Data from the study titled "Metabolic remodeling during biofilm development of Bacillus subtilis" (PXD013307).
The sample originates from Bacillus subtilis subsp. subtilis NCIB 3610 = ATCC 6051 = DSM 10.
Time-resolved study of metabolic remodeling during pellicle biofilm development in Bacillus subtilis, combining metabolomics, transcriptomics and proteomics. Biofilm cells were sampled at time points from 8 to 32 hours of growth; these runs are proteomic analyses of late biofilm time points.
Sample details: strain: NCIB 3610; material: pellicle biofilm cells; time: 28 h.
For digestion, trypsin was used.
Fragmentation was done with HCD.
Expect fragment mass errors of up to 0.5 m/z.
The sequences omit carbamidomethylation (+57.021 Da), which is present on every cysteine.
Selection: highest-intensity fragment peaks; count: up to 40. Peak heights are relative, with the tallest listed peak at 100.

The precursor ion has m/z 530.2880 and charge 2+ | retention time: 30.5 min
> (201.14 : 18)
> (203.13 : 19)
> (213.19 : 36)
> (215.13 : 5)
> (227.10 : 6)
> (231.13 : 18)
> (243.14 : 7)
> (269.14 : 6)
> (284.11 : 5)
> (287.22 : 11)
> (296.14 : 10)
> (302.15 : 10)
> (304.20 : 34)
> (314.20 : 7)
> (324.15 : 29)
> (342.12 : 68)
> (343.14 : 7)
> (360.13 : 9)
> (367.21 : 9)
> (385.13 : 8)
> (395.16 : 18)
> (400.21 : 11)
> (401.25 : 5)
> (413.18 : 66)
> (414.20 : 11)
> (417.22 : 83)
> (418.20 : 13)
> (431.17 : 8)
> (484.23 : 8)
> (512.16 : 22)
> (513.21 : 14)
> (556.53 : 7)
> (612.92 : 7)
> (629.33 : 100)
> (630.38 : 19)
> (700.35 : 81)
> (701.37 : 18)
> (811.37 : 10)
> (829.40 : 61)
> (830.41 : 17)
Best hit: ETEAVILER - high, 99%
Modifications: none | Formula: C45H78N12O17 | Theoretical neutral mass: 1058.5608 Da | Precursor error: +0.6 ppm | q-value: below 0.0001 | Protein: Putative competence-damage inducible protein (cinA, P46323) | Location: 242-250 | Protein's organism: Bacillus subtilis | Measured neutral mass: 1058.561 Da | Residues the ladder does not order: E1-T2, V5-I6, E8-R9
Explained peaks: a2 = 203.13 | b2 = 231.13 | y2 = 304.20 | b3-18 = 342.12 | b3 = 360.13 | y3-17 = 400.21 | b4-18 = 413.18 | b4-18 iso1 = 414.20 | y3 = 417.22 | y3 iso1 = 418.20 | b4 = 431.17 | b5-18 = 512.16 | y5 = 629.33 | y5 iso1 = 630.38 | y6 = 700.35 | y6 iso1 = 701.37 | y7 = 829.40 | y7 iso1 = 830.41